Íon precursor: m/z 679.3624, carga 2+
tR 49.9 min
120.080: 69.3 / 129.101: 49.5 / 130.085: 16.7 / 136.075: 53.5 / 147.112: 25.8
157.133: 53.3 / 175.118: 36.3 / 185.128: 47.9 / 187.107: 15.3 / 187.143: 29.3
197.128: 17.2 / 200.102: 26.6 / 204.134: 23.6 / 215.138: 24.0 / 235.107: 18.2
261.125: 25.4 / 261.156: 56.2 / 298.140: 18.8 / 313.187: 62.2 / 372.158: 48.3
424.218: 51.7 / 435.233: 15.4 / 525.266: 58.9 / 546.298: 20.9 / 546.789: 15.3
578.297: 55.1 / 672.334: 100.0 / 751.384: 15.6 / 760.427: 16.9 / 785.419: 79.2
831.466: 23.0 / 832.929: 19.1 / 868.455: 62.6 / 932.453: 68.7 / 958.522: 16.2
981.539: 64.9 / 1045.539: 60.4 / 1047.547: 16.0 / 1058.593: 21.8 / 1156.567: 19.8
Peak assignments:
147.112 y1+
204.134 y2+
261.156 y3+
424.218 y4+
525.266 y5+
672.334 y6+
785.419 y7+
932.453 y8+
1045.539 y9+
185.128 b2+
313.187 b3+
129.101 y1-H2O+
130.085 y1-NH3+
187.107 y2-NH3+
868.455 y8-CH4SO+
981.539 y9-CH4SO+
1156.567 y10-NH3+
578.297 y10-H2O++
157.133 a2+
200.102 internal AQ
261.125 internal LM[Oxidation]
120.080 imm(F)
136.075 imm(Y)
Match: LAQLM[Oxidation]LFTYGGK
Assignment confidence: 99%
Not ruled out: -
Molecular formula: C63H100N14O17S | Error: -0.7 ppm | Matched intensity: 75% | Cleavages seen: 10 of 11 | Observed mass: 1356.710 Da | Order not shown by the fragments: L1-A2

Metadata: Sample details: organism: Meandrina meandrites; material: coral nubbin (tissue with skeleton). Protease used: trypsin. Note that the instrument was Orbitrap Fusion Lumos.